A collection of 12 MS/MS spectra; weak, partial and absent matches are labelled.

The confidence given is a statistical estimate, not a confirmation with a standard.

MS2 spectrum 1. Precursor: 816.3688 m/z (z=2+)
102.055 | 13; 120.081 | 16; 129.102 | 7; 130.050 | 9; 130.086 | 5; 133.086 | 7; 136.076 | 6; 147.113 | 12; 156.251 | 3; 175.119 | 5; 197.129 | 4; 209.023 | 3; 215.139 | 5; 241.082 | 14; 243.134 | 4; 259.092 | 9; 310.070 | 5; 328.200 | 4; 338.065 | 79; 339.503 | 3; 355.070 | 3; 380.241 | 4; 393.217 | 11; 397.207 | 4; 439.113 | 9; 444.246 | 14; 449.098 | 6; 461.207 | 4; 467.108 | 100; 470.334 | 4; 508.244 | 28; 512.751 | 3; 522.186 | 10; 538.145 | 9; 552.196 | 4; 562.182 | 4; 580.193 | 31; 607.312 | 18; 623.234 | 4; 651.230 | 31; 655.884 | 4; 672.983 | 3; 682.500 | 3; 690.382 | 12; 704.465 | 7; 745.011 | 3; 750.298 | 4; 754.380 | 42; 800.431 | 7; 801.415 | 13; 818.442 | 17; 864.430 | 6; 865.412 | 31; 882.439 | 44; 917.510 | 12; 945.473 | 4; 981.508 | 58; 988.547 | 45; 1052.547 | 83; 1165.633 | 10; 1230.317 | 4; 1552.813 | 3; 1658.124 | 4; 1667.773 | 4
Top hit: C(+47.98)GEEIAVQFVDM(+15.99)VK
Conf.: 85%
Alternative assignments: another sequence or form (15%)
Mods: trioxidation on C1 and oxidation on M12 | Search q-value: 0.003 | From protein: D-3-phosphoglycerate dehydrogenase (PHGDH, O43175) | Position in protein: 295-308 | Precursor neutral mass: 1630.723 Da | Order not shown by the fragments: C1-G2, M12-V13
Fragment annotation: 467.108 = b4, 1052.547 = y9, 338.065 = b3, 981.508 = y8, 988.547 = y9-64, 882.439 = y7, 754.380 = y6, 580.193 = b5, 865.412 = y7-17, 651.230 = b6, 508.244 = y4, 607.312 = y5, 818.442 = y7-64, 120.081 = imm(F), 241.082 = internal EE-18, 444.246 = y4-64, 102.055 = imm(E), 690.382 = y6-64, 917.510 = y8-64, 147.113 = y1, 393.217 = y3, 1165.633 = y10, 439.113 = a4, 259.092 = internal EE, 129.102 = y1-18, 864.430 = y7-18, 449.098 = b4-18, 215.139 = internal EI-28, 130.086 = y1-17, 310.070 = a3, 623.234 = a6, 750.298 = b7, 243.134 = internal EI, 461.207 = internal VDM(+15.99)V, 562.182 = b5-18, 552.196 = a5, 209.023 = b2

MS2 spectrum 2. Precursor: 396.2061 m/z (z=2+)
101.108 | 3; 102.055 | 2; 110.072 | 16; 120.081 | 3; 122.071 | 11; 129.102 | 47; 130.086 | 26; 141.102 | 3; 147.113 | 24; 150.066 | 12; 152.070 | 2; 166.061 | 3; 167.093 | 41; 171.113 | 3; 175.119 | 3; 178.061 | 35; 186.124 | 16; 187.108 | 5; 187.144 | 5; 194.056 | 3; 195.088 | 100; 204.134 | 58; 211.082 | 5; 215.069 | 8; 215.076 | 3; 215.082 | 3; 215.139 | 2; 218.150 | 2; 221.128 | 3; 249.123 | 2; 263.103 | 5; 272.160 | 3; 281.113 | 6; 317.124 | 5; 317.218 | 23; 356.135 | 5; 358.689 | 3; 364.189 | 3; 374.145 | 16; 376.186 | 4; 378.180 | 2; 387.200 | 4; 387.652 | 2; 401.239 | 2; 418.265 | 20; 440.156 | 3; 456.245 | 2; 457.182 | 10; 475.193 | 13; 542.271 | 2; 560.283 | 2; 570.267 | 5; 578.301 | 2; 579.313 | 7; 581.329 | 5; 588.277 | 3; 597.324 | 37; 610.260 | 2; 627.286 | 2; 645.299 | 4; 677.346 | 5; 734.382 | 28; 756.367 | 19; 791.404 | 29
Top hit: no confident match
Precursor neutral mass: 790.398 Da

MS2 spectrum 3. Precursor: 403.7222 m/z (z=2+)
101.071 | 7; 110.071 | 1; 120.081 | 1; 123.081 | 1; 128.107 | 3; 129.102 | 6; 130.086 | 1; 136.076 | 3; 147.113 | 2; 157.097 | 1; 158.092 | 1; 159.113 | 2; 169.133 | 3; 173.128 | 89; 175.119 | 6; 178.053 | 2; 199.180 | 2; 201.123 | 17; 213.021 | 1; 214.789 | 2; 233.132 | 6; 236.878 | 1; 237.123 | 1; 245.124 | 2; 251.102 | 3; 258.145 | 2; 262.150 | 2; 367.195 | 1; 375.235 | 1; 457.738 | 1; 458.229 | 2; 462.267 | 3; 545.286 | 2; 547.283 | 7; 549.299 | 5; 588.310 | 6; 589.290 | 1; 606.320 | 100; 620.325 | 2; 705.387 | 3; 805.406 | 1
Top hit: TVGSSISR
Conf.: 99%
Alternative assignments: none
Mods: none | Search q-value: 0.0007 | Precursor neutral mass: 805.430 Da | Order not shown by the fragments: none
Fragment annotation: 606.320 = y6, 173.128 = a2, 201.123 = b2, 175.119 = y1, 129.102 = internal VG-28, 588.310 = y6-18, 549.299 = y5, 705.387 = y7, 462.267 = y4, 245.124 = y2-17, 262.150 = y2, 258.145 = b3, 157.097 = internal VG, 589.290 = y6-17, 375.235 = y3, 158.092 = y1-17

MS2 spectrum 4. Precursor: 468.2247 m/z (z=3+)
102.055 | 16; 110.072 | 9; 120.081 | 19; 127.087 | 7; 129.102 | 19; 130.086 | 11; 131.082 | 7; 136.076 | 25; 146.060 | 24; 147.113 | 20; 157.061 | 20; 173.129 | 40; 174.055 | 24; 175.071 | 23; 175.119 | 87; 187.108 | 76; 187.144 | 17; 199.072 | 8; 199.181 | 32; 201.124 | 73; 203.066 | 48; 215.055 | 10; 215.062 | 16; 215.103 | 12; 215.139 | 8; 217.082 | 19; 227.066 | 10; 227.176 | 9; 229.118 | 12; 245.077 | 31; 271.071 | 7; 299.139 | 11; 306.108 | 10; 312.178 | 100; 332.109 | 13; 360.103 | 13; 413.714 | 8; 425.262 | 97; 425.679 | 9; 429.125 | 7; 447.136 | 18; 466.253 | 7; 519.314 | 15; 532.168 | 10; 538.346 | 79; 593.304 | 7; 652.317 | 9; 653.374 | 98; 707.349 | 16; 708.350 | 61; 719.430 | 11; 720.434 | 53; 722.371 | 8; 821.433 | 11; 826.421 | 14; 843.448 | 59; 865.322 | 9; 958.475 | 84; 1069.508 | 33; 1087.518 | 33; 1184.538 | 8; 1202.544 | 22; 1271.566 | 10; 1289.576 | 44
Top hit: ISDEDW(+3.99)DIIHR
Conf.: 90%
Alternative assignments: none
Mods: oxidation to kynurenine on W6 | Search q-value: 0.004 | From protein: Peroxisomal multifunctional enzyme type 2 (HSD17B4, P51659) | Position in protein: 111-121 | Precursor neutral mass: 1401.652 Da | Order not shown by the fragments: none
Fragment annotation: 312.178 = y2, 653.374 = y5, 425.262 = y3, 175.119 = y1, 958.475 = y7, 538.346 = y4, 201.124 = b2, 843.448 = y6, 203.066 = internal SD, 1289.576 = y10, 173.129 = a2, 1087.518 = y8, 1069.508 = y8-18, 199.181 = internal II-28, 245.077 = internal DE, 175.071 = internal SD-28, 1202.544 = y9, 217.082 = internal DE-28, 447.136 = internal SDED, 102.055 = imm(E), 826.421 = y6-17, 360.103 = internal DED, 332.109 = internal SDE, 229.118 = internal DI, 227.066 = internal DE-18, 1271.566 = y10-18, 306.108 = internal DW(+3.99), 110.072 = imm(H), 865.322 = b7, 227.176 = internal II, 413.714 = y6-17^2, 1184.538 = y9-18

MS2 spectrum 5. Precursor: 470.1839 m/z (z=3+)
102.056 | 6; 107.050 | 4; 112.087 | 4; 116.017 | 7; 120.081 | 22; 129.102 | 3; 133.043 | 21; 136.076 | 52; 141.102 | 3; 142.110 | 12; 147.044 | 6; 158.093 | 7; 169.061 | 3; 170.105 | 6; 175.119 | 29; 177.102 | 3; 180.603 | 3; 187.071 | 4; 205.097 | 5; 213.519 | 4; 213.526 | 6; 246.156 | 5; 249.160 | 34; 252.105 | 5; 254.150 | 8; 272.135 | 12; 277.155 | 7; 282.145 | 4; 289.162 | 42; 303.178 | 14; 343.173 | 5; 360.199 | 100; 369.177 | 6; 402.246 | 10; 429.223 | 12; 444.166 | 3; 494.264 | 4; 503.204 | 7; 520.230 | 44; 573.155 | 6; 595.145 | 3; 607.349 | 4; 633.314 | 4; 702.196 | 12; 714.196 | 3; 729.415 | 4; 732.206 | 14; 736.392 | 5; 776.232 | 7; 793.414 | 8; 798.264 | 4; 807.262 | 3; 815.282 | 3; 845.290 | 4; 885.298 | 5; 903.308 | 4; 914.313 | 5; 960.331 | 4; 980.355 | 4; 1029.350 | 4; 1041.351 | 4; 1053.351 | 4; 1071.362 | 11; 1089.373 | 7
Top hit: YIETSELC(+57.02)GGAR and an iron(III) ion in place of three protons (+52.911 Da), position not fixed by the fragments
Conf.: 90%
Alternative assignments: none
From protein: Dynamin-1-like protein (DNM1L, O00429) | Position in protein: 354-365 | Precursor neutral mass: 1407.530 Da
Fragment annotation: 360.199 = y4, 136.076 = imm(Y), 520.230 = y5, 249.160 = a2, 175.119 = y1, 133.043 = imm(C(cam)), 303.178 = y3, 158.093 = y1-17, 277.155 = b2, 503.204 = y5-17, 776.232 = b6, 102.056 = imm(E), 343.173 = y4-17, 252.105 = y5-17^2, 246.156 = y2, 112.087 = imm(R-17), 633.314 = y6, 180.603 = y4^2

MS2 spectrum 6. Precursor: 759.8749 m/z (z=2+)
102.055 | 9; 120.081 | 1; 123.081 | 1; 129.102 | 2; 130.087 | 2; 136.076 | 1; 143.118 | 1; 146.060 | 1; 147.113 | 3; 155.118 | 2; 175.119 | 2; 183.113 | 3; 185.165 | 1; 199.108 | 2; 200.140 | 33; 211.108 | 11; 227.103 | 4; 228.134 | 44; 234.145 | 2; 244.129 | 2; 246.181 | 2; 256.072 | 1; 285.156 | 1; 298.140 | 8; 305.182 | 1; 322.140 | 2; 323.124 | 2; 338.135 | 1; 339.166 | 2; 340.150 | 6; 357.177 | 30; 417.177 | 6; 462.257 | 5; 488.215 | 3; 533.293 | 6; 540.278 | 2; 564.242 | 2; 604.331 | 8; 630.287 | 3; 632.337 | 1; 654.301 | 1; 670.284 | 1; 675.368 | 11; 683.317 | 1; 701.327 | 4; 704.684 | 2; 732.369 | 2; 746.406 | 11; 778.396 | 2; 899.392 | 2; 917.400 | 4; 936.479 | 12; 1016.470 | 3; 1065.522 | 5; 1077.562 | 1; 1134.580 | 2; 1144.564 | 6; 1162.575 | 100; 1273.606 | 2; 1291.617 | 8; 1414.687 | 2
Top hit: NLEPEW(+3.99)AAAASEVK
Conf.: 90%
Alternative assignments: none
Mods: oxidation to kynurenine on W6 | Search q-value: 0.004 | From protein: Protein disulfide-isomerase A6 (PDIA6, Q15084) | Position in protein: 195-208 | Precursor neutral mass: 1517.735 Da | Order not shown by the fragments: N1-L2, S11-E12
Fragment annotation: 1162.575 = y11, 228.134 = b2, 200.140 = a2, 357.177 = b3, 936.479 = y9, 211.108 = b2-17, 675.368 = y7, 746.406 = y8, 102.055 = imm(E), 604.331 = y6, 1291.617 = y12, 533.293 = y5, 1144.564 = y11-18, 340.150 = b3-17, 417.177 = internal PEW(+3.99), 462.257 = y4, 1065.522 = y10, 227.103 = internal EP, 147.113 = y1, 488.215 = internal PEW(+3.99)A, 630.287 = internal PEW(+3.99)AAA, 246.181 = y2, 129.102 = y1-18, 1273.606 = y12-18, 339.166 = b3-18, 199.108 = internal EP-28, 130.087 = y1-17, 285.156 = internal AAAA

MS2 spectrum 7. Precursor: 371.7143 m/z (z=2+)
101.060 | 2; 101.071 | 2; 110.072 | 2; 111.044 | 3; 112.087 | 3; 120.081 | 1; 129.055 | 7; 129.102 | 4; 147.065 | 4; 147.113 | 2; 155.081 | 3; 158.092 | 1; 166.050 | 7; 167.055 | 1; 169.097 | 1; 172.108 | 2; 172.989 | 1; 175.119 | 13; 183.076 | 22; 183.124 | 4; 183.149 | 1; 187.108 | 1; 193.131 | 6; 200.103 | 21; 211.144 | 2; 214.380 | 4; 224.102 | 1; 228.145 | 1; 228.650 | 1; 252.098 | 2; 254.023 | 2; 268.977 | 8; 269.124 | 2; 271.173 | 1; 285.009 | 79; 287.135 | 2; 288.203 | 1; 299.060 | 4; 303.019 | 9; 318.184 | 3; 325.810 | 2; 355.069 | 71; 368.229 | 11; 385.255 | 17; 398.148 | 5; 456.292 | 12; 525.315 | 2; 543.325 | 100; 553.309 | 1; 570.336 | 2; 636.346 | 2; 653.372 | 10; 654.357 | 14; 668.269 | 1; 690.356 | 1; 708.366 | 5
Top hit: AQSAPLR
Conf.: 99%
Alternative assignments: none
Mods: none | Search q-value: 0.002 | From protein: Beta-lactoglobulin (LGB, P02754) | Position in protein: 50-56 | Precursor neutral mass: 741.414 Da | Order not shown by the fragments: A1-Q2
Fragment annotation: 543.325 = y5, 183.076 = b2-17, 200.103 = b2, 385.255 = y3, 654.357 = y6-17, 175.119 = y1, 456.292 = y4, 368.229 = y3-17, 653.372 = y6-18, 112.087 = imm(R-17), 269.124 = b3-18, 101.071 = imm(Q), 525.315 = y5-18, 172.108 = a2, 211.144 = internal PL, 287.135 = b3, 183.149 = internal PL-28, 288.203 = y2, 169.097 = internal AP, 271.173 = y2-17, 228.650 = y4^2, 158.092 = y1-17

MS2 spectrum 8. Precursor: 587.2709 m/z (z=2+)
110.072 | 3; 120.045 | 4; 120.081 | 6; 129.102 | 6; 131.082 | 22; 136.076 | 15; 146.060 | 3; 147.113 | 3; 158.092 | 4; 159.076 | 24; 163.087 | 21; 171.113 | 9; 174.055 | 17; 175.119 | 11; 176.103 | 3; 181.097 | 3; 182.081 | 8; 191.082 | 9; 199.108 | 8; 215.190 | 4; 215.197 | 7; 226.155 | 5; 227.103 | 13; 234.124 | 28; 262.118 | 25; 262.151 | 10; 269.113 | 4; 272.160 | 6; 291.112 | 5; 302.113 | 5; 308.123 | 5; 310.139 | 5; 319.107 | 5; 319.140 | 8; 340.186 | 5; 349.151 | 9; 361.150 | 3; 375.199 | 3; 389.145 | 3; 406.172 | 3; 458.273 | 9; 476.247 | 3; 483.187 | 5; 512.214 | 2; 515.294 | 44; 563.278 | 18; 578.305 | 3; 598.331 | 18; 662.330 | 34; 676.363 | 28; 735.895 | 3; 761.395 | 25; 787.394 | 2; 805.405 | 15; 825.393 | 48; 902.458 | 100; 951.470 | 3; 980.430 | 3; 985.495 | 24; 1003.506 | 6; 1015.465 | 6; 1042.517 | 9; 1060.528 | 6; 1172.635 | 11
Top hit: SAW(+3.99)YM(+15.99)GPVSR
Conf.: 90%
Alternative assignments: none
Mods: oxidation to kynurenine on W3 and oxidation on M5 | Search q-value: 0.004 | From protein: Crk-like protein (CRKL, P46109) | Position in protein: 12-21 | Precursor neutral mass: 1172.527 Da | Order not shown by the fragments: S1-A2, P7-V8
Fragment annotation: 825.393 = y7, 515.294 = y5, 662.330 = y6, 761.395 = y7-64, 159.076 = b2, 131.082 = a2, 598.331 = y6-64, 136.076 = imm(Y), 175.119 = y1, 262.151 = y2, 349.151 = b3, 458.273 = y4, 1015.465 = y8, 158.092 = y1-17, 951.470 = y8-64, 512.214 = b4

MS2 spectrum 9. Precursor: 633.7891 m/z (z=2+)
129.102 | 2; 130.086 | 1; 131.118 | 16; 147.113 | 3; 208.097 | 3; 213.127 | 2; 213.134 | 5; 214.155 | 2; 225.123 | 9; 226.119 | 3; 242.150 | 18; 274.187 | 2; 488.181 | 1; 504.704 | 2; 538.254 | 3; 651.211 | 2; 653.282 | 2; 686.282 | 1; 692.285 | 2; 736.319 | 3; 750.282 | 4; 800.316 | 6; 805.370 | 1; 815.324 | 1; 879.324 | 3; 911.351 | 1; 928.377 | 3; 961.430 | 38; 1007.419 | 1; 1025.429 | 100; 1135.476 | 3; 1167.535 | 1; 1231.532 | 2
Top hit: IQPQM(+15.99)DM(+31.99)VEK
Conf.: 85%
Alternative assignments: another sequence or form (15%)
Mods: oxidation on M5 and dioxidation on M7 | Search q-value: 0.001 | From protein: Ketosamine-3-kinase (FN3KRP, Q9HA64) | Position in protein: 173-182 | Precursor neutral mass: 1265.564 Da | Order not shown by the fragments: I1-Q2, M7-E9
Fragment annotation: 1025.429 = y8, 961.430 = y8-64, 242.150 = b2, 225.123 = b2-17, 800.316 = y6, 750.282 = internal PQM(+15.99)DM(+31.99)V, 147.113 = y1, 1135.476 = y9-18, 538.254 = y4, 226.119 = internal QP, 928.377 = y7, 736.319 = y6-64, 129.102 = y1-18, 214.155 = a2, 504.704 = y8-17^2, 651.211 = internal PQM(+15.99)DM(+31.99), 653.282 = y5, 130.086 = y1-17, 1007.419 = y8-18, 488.181 = internal PQM(+15.99)D, 911.351 = y7-17

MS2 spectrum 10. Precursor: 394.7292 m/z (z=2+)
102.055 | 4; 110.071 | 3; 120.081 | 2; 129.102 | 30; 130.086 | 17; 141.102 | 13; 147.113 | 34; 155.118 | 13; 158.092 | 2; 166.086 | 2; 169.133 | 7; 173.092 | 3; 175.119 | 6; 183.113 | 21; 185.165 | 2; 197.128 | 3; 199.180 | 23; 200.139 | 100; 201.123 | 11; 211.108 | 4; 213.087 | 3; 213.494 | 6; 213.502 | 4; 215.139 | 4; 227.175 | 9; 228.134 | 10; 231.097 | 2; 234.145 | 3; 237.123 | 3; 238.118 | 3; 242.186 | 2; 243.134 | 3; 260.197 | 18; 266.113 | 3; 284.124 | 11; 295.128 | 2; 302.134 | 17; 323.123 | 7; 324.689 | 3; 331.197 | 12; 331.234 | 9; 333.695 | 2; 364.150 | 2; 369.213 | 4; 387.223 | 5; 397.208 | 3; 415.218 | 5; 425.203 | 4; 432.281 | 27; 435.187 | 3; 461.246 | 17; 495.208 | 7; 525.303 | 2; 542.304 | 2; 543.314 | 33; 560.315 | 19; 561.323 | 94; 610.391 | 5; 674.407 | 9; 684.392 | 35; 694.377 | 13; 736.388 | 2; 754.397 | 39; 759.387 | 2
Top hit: NIETAIK
Conf.: 99%
Alternative assignments: none
Mods: none | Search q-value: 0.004 | Precursor neutral mass: 787.444 Da | Order not shown by the fragments: none
Fragment annotation: 200.139 = a2, 561.323 = y5, 147.113 = y1, 543.314 = y5-18, 129.102 = y1-18, 432.281 = y4, 260.197 = y2, 302.134 = internal ETA, 130.086 = y1-17, 284.124 = internal ETA-18, 228.134 = b2, 331.234 = y3, 674.407 = y6, 415.218 = internal IETA, 211.108 = b2-17, 102.055 = imm(E), 215.139 = internal IE-28, 213.087 = internal ET-18, 243.134 = internal IE, 173.092 = internal TA, 242.186 = y2-18, 231.097 = internal ET

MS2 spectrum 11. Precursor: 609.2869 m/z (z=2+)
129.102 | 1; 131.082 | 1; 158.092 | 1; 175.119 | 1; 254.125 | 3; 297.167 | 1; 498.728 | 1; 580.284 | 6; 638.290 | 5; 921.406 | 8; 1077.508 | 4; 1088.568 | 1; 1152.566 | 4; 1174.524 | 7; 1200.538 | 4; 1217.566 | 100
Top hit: (+26.02)-NRPEDYQGGR
Conf.: 35%
Alternative assignments: another sequence or form (65%)
Precursor neutral mass: 1216.559 Da
Fragment annotation: 1217.566 = prec, 921.406 = y8, 580.284 = y5, 638.290 = b5, 1077.508 = y9, 175.119 = y1, 297.167 = b2, 158.092 = y1-17

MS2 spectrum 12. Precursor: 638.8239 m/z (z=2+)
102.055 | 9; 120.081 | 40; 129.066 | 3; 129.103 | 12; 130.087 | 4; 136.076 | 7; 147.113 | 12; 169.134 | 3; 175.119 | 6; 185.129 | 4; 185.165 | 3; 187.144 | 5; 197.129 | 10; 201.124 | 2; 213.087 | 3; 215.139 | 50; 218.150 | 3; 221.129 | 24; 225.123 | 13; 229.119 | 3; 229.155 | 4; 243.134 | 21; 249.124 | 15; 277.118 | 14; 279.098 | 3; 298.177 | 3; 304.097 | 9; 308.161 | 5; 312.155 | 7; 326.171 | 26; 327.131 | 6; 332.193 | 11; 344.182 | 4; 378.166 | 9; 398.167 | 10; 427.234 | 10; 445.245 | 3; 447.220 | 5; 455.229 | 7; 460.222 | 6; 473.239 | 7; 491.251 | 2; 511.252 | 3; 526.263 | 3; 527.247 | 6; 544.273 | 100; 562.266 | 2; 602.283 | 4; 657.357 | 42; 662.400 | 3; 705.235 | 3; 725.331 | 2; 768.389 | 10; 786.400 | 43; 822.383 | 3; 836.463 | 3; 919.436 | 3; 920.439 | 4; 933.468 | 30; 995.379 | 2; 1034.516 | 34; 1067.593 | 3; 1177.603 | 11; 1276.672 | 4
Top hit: ELTFELPDNAK
Conf.: 80%
Alternative assignments: EITFELPDNAK (15%)
Precursor neutral mass: 1275.633 Da
Fragment annotation for the first candidate: 544.273 = y5, 215.139 = a2, 786.400 = y7, 657.357 = y6, 120.081 = imm(F), 1034.516 = y9, 933.468 = y8, 326.171 = b3-18, 221.129 = internal TF-28, 243.134 = b2, 249.124 = internal TF, 277.118 = internal FE, 225.123 = b2-18, 129.103 = y1-18, 147.113 = y1, 332.193 = y3, 398.167 = internal PDNA, 768.389 = y7-18, 102.055 = a1, 378.166 = internal TFE, 473.239 = b4-18, 327.131 = internal PDN, 527.247 = y5-17, 447.220 = y4, 130.087 = y1-17, 344.182 = b3, 602.283 = b5-18, 213.087 = internal PD, 526.263 = y5-18, 218.150 = y2, 201.124 = y2-17, 491.251 = b4

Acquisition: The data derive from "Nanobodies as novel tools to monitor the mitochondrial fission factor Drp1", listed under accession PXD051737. Sample organism: Homo sapiens. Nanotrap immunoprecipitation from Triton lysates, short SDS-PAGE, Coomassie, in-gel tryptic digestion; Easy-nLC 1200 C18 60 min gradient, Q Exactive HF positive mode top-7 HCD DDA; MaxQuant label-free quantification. Cleaved with trypsin. The mass spectrometer used for acquisition was Q Exactive HF. Note that fragments of known charge are reported as if singly charged.